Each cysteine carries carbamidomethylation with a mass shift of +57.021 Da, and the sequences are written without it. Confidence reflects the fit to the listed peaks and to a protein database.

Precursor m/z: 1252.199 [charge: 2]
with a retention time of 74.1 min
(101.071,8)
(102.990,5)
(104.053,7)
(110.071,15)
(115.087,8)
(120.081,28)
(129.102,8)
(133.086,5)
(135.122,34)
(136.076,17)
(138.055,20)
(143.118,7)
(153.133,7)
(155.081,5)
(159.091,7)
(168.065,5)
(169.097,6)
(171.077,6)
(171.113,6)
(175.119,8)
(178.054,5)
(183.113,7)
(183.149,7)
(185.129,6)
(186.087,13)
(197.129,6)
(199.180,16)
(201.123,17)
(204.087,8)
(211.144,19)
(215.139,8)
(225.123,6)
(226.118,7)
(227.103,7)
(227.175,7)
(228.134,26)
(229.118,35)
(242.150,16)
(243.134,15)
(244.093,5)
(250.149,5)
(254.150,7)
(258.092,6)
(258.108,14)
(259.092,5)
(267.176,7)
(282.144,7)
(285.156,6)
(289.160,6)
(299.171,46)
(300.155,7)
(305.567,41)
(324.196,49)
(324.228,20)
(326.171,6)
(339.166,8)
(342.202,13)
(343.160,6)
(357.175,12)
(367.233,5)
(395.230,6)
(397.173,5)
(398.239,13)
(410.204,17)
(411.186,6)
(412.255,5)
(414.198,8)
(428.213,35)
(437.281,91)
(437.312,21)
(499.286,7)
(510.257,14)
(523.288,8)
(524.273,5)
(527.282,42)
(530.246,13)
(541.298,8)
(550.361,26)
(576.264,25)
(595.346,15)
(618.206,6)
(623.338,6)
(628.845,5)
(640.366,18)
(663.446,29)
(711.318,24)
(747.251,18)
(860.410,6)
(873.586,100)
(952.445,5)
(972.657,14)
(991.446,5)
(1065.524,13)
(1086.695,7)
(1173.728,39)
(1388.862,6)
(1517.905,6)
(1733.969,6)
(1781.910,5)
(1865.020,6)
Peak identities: 873.586 -> y(8), 437.281 -> y(4), 324.196 -> y(3), 299.171 -> int LNA, 527.282 -> b(5), 1173.728 -> y(11), 428.213 -> int ELNA, 229.118 -> b(2), 135.122 -> y(1)-H2O, 663.446 -> y(6), 550.361 -> y(5), 437.312 -> int PILI, 324.228 -> int PIL, 640.366 -> b(6), 201.123 -> a(2), 510.257 -> b(5)-NH3, 972.657 -> y(9), 398.239 -> int ILGN, 342.202 -> b(3), 357.175 -> int ELN, 339.166 -> int ELN-H2O, 104.053 -> imm. M, 267.176 -> y(2), 499.286 -> a(5), 153.133 -> y(1), 1086.695 -> y(10), 285.156 -> int LGN, 623.338 -> b(6)-NH3, 250.149 -> y(2)-NH3, 412.255 -> int LNAL
Candidates, best first:
#1 VELNALMTDETISNVPILILGNK[Label:13C(6)], very high, 99%
Elemental formula: C104[13C]6H189N27O36S
Calculated monoisotopic mass: 2502.3711 Da
Explained intensity: 52%
Bond coverage: 14 of 22
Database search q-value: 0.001
Protein: Small COPII coat GTPase SAR1A (Sar1a, P36536)
Organism: Mus musculus
Residues whose order the peaks leave open: V1-E2, N4-A5, M7-I12, P16-I17

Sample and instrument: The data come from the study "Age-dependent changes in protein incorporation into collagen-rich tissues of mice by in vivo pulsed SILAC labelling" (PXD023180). The sample material stems from Mus musculus. Experimental condition: treatment: pulsed SILAC heavy lysine diet. Enzymatic digestion was performed using trypsin. The method of fragmentation was HCD.